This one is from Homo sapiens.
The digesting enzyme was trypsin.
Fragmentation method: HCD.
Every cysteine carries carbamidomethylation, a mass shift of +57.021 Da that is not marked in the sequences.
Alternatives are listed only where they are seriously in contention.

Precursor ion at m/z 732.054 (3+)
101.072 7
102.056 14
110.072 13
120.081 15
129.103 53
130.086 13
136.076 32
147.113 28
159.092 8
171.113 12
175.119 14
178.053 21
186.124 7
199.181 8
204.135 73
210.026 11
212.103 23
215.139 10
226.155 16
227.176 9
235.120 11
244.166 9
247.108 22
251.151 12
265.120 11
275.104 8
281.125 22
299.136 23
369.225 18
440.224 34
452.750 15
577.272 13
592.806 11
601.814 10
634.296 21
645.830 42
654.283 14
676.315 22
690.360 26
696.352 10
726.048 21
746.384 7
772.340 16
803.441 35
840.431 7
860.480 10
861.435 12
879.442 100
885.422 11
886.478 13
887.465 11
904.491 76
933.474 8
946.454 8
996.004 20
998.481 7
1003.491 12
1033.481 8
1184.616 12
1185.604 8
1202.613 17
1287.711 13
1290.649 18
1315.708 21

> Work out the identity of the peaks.
a1	101.07
immonium E	102.06
immonium F	120.08
y1-H2O	129.10
y1-NH3	130.09
immonium Y	136.08
y1	147.11
y2-H2O	186.12
int(IL-CO)	199.18
y2	204.14
int(PN)	212.10
int(LT)	215.14
int(PK)	226.16
int(IL)	227.18
y5^2+	299.14
y8^2+	440.22
b7^2+	452.75
b4	577.27
b10-H2O^2+	592.81
b10^2+	601.81
y12^2+	645.83
y6	654.28
int(PKGFMD)	676.32
b5	690.36
y13^2+	696.35
p-H2O^3+	726.05
b6	803.44
y8-H2O	861.44
y8	879.44
b7-H2O	886.48
b7-NH3	887.47
b7	904.49
b17^2+	996.00
b10-H2O	1184.62
b10-NH3	1185.60
b10	1202.61
a11	1287.71
y12	1290.65
b11	1315.71

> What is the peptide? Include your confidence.
  QRYEILTPNSIPKGFMDGK - 0.99